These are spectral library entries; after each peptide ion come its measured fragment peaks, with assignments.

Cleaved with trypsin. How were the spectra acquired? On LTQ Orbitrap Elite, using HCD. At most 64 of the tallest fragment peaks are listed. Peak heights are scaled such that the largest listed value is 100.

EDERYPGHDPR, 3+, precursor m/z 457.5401
123.982 3
129.102 4
136.076 8 immonium Y
139.026 6
167.093 3 int(GH-CO)
175.119 20 y_1
195.089 5 int(GH)
199.071 3
201.124 18
229.118 9
233.013 9
251.024 2
253.093 9 int(HD)
254.162 2 y_2-H2O
255.146 4 y_2-NH3
262.633 4 y_4(2+)
272.172 100 y_2
273.882 5
304.162 34
314.146 10
324.133 3
325.137 4
327.000 6
342.657 21
362.847 3
376.186 5 y_9(3+)
381.149 5
393.734 4
395.208 4
398.174 10
407.175 18
419.187 8
423.199 3
428.190 7
438.702 3
449.270 3
451.539 10 parent-H2O(3+)
469.709 8
478.715 6
483.712 3 b_8-H2O(2+)
490.227 16
505.229 3
510.196 2
512.210 9 b_4-H2O
524.256 3 y_4
530.226 4 b_4
532.214 3
541.221 19 b_9-H2O(2+)
550.226 10 b_9(2+)
581.279 4 y_5
603.294 4
609.264 8
627.283 4
647.279 3
665.289 3 a_5
675.276 9 b_5-H2O
678.338 3 y_6
684.307 29
693.282 5 b_5
813.347 11
829.347 10 b_7-H2O
847.358 10 b_7
855.372 5
970.398 5
Confidence: almost certain

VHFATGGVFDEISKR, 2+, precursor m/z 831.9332
120.081 7 immonium F
129.102 25
147.113 8
160.833 5
166.061 14
175.120 10 y_1
192.178 5
197.132 5
199.845 5
220.108 10
237.135 46 b_2
243.108 5
248.840 5
249.160 5
268.168 7
281.095 4
299.062 5
355.069 12
369.064 5
384.207 26 b_3
455.239 5 b_4
476.224 6
612.842 7
613.344 12
632.369 8 y_5
693.375 9
696.296 6
711.947 5
713.871 14 y_13(2+)
718.412 21
719.330 13
779.406 6
779.922 7
782.402 21 y_14(2+)
804.420 100
814.427 10
823.426 11 parent-NH3(2+)
894.454 9
1050.559 7 y_9
1087.603 6
1107.583 16 y_10
1108.104 6
1109.118 7
1208.627 19 y_11
1209.609 9
1276.656 10
1277.641 11
1279.672 29 y_12
1426.732 44 y_13
Confidence: almost certain

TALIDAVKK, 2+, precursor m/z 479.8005
120.081 42
122.517 10
129.102 48 y_1-H2O
130.086 15 y_1-NH3
136.077 11
140.144 22
145.097 98 a_2
147.113 27 y_1
157.134 43 int(AL-CO)
173.092 77 b_2
175.120 24
185.129 30 int(AL)
199.180 29
201.126 12
275.208 24 y_2
286.177 25 b_3
393.757 24 y_7(2+)
399.224 13 int(IDAV)
413.237 20 int(ALID)
445.316 18 y_4
458.310 32
472.247 10
504.244 23
512.311 13
529.344 29
560.341 67 y_5
575.288 17
618.327 14
630.386 48
662.312 89
673.420 76 y_6
732.379 16
744.440 11
775.393 58
786.508 100 y_7
857.552 13 y_8
859.479 21
Confidence: almost certain